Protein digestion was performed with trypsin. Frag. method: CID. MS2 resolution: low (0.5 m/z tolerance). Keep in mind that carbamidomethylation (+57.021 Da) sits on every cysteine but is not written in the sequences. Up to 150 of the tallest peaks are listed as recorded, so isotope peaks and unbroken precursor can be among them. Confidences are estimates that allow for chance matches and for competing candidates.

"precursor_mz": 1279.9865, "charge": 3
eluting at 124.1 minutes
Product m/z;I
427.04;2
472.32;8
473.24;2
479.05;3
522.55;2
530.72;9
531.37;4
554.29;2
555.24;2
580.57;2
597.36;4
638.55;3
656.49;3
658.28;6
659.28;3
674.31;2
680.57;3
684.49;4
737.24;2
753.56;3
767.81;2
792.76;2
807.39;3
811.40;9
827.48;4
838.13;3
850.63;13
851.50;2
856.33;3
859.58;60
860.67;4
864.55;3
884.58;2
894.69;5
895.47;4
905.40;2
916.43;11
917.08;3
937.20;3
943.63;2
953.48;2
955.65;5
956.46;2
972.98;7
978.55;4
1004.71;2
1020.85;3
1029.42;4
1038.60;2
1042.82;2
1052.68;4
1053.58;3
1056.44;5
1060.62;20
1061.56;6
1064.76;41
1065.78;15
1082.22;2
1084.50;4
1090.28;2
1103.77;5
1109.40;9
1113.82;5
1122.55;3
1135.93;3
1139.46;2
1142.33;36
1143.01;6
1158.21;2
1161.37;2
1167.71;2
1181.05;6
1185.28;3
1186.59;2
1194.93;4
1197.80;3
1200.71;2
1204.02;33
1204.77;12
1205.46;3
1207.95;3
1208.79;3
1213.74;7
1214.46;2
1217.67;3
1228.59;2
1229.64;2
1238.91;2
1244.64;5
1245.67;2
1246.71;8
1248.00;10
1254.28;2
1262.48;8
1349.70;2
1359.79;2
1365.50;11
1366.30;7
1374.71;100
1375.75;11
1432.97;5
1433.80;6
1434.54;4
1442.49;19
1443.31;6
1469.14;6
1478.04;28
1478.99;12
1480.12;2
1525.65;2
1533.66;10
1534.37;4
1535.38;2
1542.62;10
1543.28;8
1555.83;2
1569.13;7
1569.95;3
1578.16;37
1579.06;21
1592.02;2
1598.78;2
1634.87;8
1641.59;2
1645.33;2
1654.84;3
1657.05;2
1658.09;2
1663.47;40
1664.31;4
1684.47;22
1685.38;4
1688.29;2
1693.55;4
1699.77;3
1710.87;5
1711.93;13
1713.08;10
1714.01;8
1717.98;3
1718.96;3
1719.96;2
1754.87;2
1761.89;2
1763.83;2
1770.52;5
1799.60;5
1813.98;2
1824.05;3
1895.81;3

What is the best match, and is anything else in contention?
VTVDVGIAEAK[Label:13C(6)15N(2)]PEDYDALLIPGGFSPDHLR[Label:13C(6)15N(4)]GDTEGR[Label:13C(6)15N(4)]
P(correct): 99%
Lower-ranked matches: n/a

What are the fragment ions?
859.58 y16++
1064.76 y20++
1578.16 y29++
1142.33 y32+++
1204.02 y22++
1478.04 y27++
1060.62 y9
1442.49 y26++
1365.50 y25-H2O++ or y25-NH3++
916.43 y17++ or y25+++
1533.66 y28-H2O++ or y28-NH3++
1542.62 y28++
530.72 y9++
472.32 y4
1061.56 y9 13C
1710.87 b16
955.65 b10
684.49 b7
473.24 y4 13C
956.46 b10 13C
1359.79 y12